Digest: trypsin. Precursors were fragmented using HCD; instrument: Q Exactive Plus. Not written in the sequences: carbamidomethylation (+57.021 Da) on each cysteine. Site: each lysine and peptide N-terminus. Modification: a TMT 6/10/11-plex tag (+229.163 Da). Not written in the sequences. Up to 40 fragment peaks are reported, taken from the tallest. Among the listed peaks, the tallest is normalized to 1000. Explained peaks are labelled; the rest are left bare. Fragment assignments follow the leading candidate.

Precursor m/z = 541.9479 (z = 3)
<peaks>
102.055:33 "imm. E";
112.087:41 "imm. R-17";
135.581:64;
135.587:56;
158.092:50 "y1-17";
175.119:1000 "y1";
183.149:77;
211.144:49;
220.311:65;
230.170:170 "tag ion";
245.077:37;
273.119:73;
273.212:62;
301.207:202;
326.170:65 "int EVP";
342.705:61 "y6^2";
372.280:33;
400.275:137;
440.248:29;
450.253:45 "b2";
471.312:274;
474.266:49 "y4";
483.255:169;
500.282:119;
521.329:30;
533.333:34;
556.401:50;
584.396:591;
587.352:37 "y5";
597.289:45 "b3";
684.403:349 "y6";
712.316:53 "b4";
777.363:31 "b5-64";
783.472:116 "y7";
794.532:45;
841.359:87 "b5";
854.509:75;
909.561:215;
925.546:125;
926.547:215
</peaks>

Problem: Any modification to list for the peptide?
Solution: Yes: oxidation on M3.

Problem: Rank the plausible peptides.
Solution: GYM[+15.9949]DEVPLEAVR [99%]

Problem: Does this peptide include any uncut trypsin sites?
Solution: No, none.